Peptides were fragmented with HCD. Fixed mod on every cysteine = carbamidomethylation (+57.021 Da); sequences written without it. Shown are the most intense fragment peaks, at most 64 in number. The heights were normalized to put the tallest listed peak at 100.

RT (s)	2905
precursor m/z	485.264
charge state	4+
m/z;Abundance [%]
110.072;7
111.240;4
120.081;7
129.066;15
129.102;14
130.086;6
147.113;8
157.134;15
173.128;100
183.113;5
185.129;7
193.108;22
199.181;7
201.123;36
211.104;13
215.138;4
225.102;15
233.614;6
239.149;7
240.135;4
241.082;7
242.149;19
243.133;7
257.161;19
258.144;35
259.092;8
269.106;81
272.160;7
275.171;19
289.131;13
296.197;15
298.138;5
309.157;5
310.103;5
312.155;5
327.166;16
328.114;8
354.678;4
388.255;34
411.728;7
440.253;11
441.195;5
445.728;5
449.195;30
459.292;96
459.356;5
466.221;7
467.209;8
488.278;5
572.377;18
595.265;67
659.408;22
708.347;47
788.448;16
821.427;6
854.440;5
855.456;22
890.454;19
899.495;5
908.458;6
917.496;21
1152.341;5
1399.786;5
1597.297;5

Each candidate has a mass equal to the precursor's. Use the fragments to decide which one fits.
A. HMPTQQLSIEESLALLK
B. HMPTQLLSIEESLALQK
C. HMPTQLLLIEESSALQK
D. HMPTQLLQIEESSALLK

HMPTQLLSIEESLALQK, candidate B. b and y ions with a match: 5 for A, 16 for B, 11 for C and 8 for D.

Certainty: very strong, 99%
Fragment ions: 147.11: y1, 275.17: y2, 388.26: y3, 459.29: y4, 572.38: y5, 659.41: y6, 788.45: y7, 917.50: y8, 269.11: b2, 467.21: b4, 595.27: b5, 298.14: b5^2, 708.35: b6, 354.68: b6^2, 821.43: b7, 908.46: b8, 129.10: y1-H2O, 130.09: y1-NH3, 257.16: y2-H2O, 258.14: y2-NH3, 899.50: y8-H2O, 449.20: b4-H2O, 225.10: b4-H2O^2, 289.13: b5-H2O^2, 890.45: b8-H2O, 445.73: b8-H2O^2, 157.13: internal LA-CO, 173.13: internal LS-CO, 183.11: internal LS-H2O, 185.13: internal LA, 201.12: internal LS, 215.14: internal IE-CO, 241.08: internal EE-H2O, 242.15: internal QL, 243.13: internal IE, 259.09: internal EE, 272.16: internal SLA, 309.16: internal PTQ-H2O, 327.17: internal PTQ, 440.25: internal PTQL, 110.07: imm H